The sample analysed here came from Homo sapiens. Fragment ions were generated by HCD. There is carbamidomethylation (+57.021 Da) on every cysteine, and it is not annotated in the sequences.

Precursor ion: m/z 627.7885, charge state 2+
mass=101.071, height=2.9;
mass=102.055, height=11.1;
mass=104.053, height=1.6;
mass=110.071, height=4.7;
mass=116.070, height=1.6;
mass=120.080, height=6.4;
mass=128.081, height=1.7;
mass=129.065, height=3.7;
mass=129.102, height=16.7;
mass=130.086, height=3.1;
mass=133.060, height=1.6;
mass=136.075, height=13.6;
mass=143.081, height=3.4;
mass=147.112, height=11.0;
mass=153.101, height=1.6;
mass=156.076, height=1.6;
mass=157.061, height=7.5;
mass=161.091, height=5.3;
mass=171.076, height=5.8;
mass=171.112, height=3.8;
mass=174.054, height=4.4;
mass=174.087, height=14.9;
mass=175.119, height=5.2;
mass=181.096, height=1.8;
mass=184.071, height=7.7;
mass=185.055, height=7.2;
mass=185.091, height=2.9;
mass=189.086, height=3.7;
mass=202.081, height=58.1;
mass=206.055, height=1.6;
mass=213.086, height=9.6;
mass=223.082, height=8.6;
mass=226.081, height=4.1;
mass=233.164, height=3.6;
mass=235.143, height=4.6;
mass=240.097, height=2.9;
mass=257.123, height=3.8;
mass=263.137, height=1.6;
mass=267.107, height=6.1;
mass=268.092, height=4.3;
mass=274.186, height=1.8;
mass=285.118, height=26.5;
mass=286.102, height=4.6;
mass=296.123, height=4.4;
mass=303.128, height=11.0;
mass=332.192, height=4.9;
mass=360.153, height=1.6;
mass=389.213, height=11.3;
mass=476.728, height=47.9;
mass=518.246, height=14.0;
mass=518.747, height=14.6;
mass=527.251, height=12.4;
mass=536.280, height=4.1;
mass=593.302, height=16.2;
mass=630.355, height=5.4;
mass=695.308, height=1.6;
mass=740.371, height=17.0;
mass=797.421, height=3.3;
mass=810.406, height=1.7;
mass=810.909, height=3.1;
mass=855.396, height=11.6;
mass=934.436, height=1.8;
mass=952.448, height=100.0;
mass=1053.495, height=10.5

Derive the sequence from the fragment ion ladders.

A neutral mass of 1253.562 Da follows from the precursor at m/z 627.7885 with charge 2+.

y series, reading in from the C-terminus, initial value water plus a proton (19.018):
y1 147.112: +128.094 = K
y3 332.192: +185.080 = a gap, perhaps A + N, or G + Q
y4 389.213: +57.021 = G
y5 536.280: +147.067 = F
y6 593.302: +57.022 = G
y7 740.371: +147.069 = F
y8 855.396: +115.025 = D
y9 952.448: +97.052 = P
y10 1053.495: +101.047 = T
What is left from the last y ion to MH+: 201.07 = a gap, perhaps N + S

Take a proton (1.007) as the start and read the b series from the N-terminus:
b2 202.081: +201.074 = a gap, perhaps N + S
b3 303.128: +101.047 = T

These steps get as far as <201.074>TPDFGFG<185.080>K, leaving the gaps open.

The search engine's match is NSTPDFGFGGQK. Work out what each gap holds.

NS accounts for the 201.074 gap (calc. 201.075).
GQ accounts for the 185.080 gap (calc. 185.080).
Calculated mass 1253.568 Da; observed 1253.562 Da.

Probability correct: 99%
Marked peaks: 101.071 Q immonium, 120.080 F immonium, 129.102 y1-H2O, 130.086 y1-NH3, 147.112 y1, 161.091 internal ST-CO, 171.076 internal ST-H2O, 174.087 a2, 184.071 b2-H2O, 185.055 b2-NH3, 185.091 internal PD-CO, 189.086 internal ST, 202.081 b2, 213.086 internal PD, 285.118 b3-H2O, 286.102 b3-NH3, 303.128 b3, 332.192 y3, 360.153 internal PDF, 389.213 y4, 476.728 y9++, 518.246 y10-H2O++, 518.747 y10-H2O++ 13C, 527.251 y10++, 536.280 y5, 593.302 y6, 740.371 y7, 855.396 y8, 934.436 y9-H2O, 952.448 y9, 1053.495 y10